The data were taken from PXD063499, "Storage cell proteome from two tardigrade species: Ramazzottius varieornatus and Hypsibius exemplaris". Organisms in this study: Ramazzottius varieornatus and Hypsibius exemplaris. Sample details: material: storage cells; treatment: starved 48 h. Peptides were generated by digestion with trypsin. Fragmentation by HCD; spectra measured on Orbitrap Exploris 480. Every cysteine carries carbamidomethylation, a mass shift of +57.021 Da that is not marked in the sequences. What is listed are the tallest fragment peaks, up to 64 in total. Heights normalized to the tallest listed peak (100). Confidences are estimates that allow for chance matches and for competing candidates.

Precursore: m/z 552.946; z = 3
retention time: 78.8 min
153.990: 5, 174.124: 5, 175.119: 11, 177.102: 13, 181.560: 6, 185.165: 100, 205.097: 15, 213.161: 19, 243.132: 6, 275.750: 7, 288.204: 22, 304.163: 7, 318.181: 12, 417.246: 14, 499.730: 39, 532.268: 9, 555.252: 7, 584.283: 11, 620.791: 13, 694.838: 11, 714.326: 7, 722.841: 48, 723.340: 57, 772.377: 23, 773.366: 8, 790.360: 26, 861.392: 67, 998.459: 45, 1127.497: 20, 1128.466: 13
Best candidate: IVGFLEHAEEDELR [high]
Modified residues: none
Calculated mass: 1655.8155 Da
Explained intensity: 89%
Backbone bonds with an ion: 11 of 13
Protein match: Vitellogenin (RvY_01073-1, A0A1D1UL42)
Location: 450-463
Species: Ramazzottius varieornatus
Residues the ladder does not order: G3-F4
Assignments:
175.119  y_1
288.204  y_2
532.268  y_4
790.360  y_6
861.392  y_7
998.459  y_8
499.730  y_8²⁺
1127.497  y_9
722.841  y_12²⁺
772.377  y_13²⁺
213.161  b_2
417.246  b_4
620.791  b_11²⁺
555.252  y_9-H2O²⁺
714.326  y_12-NH3²⁺
185.165  a_2
177.102  internal-GF-CO
205.097  internal-GF
243.132  internal-LE
318.181  internal-GFL
723.340  y_12²⁺ iso1